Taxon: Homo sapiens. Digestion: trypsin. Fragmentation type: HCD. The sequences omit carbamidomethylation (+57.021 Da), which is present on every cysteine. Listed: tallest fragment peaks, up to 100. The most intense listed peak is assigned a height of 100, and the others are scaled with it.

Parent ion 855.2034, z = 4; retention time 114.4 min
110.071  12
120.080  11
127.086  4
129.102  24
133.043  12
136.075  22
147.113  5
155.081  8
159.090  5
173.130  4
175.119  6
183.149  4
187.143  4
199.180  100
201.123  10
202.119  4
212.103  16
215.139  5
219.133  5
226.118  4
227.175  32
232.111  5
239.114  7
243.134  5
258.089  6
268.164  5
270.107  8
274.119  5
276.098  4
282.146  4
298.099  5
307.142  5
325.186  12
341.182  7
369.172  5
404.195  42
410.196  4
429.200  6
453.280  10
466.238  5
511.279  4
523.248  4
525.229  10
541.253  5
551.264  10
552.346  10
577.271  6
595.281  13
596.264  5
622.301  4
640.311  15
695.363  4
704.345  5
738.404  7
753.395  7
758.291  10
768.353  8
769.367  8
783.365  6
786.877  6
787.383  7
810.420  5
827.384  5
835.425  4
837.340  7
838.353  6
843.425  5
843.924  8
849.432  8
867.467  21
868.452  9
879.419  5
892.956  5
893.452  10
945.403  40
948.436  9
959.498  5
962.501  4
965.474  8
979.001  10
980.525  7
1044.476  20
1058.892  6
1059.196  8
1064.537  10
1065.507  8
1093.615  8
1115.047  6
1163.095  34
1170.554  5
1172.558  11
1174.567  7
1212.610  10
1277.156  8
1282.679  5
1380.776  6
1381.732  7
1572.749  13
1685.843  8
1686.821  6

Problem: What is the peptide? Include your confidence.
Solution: IIEGEPNLKVPGN(+0.98)VTAVLGETLKVPCHFPCK
Chance of being right: 90%

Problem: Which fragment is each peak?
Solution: 110.07: Imm-H | 120.08: Imm-F | 127.09: PG-CO internal | 129.10: y1-H2O | 133.04: Imm-C(cam) | 147.11: y1 | 155.08: PG internal | 173.13: VT-CO internal | 187.14: TL-CO internal | 199.18: a2 | 201.12: VT internal | 212.10: PN internal | 215.14: TL internal | 227.18: b2 | 243.13: IE internal | 258.09: PC internal | 270.11: PGN(+0.98) internal | 307.14: y2 | 325.19: PNL internal | 369.17: VPGN(+0.98) internal | 404.20: y3 | 453.28: PNLK internal | 551.26: y4 | 552.35: PNLKV internal | 786.88: y13(2+) | 787.38: y13(2+) isotope | 843.43: y14(2+) | 843.92: y14(2+) isotope | 849.43: b8-NH3 | 892.96: y15(2+) | 893.45: y15(2+) isotope | 945.40: y7 | 959.50: y26(3+) | 979.00: y17(2+) | 1044.48: y8 | 1064.54: y29(3+) | 1093.62: b10 | 1163.10: y21(2+) | 1172.56: y9 | 1212.61: y22(2+) | 1381.73: y25-NH3(2+) | 1572.75: y13 | 1685.84: y14

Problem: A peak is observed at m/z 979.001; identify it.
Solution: The signal at m/z 979.001 corresponds to y17(2+), namely the last 17 residues (TAVLGETLKVPCHFPCK), charge 2+.

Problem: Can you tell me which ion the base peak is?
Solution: It is a2 at m/z 199.180: the first 2 residues (II), charge 1+, minus CO.

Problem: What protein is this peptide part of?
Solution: Polymeric immunoglobulin receptor (PIGR, P01833), residues 457 to 487.

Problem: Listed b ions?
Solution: b2 and b10.